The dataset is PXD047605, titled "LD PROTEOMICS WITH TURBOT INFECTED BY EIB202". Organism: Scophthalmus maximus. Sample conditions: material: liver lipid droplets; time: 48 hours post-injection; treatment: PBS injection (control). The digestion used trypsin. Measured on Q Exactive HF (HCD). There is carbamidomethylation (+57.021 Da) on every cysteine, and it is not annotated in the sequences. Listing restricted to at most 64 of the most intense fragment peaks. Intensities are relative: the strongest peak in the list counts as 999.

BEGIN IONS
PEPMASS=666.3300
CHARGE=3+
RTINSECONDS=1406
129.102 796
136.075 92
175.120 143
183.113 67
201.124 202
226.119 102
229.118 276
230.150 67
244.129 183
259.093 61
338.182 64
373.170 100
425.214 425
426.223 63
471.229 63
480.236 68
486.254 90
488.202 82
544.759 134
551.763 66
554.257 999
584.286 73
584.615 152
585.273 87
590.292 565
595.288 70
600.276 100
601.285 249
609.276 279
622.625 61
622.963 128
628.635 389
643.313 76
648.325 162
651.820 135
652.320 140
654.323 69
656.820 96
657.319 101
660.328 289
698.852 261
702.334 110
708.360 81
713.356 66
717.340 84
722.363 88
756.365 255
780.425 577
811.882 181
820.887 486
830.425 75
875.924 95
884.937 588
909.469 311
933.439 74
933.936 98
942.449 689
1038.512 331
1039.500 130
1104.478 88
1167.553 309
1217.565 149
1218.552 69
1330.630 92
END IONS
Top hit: IDKEDTKEEELLESYR, probability 99%
Mods: none
Elemental formula: C85H137N21O34
Share of listed intensity explained: 81%
Backbone bonds with an ion: 15 of 15
Order not fixed by the main ion series: none
Peak annotations: 554.257 (y4), 942.449 (y15^2), 884.937 (y14^2), 780.425 (y6), 590.292 (y14^3), 820.887 (y13^2), 425.214 (y3), 628.635 (y15^3), 1038.512 (y8), 909.469 (y7), 1167.553 (y9), 660.328 (p-18^3), 609.276 (b10^2), 229.118 (b2), 698.852 (y11^2), 756.365 (y12^2), 601.285 (b5), 201.124 (a2), 244.129 (int(DK)), 811.882 (y13-18^2), 648.325 (y10^2), 1217.565 (b10), 175.120 (y1), 544.759 (b9^2), 702.334 (b6), 657.319 (b11-18^2 isotope), 373.170 (int(DKE)), 600.276 (b10-18^2), 933.936 (y15-17^2), 656.820 (b11-18^2), 875.924 (y14-18^2), 136.075 (Y immonium), 1330.630 (b11), 486.254 (b4), 722.363 (b12^2), 488.202 (int(DKED)), 830.425 (b7), 933.439 (y15-18^2), 584.286 (y9^2), 480.236 (b8^2), 230.150 (int(TK)), 713.356 (b12-18^2), 338.182 (y2), 471.229 (b8-18^2), 259.093 (int(EE))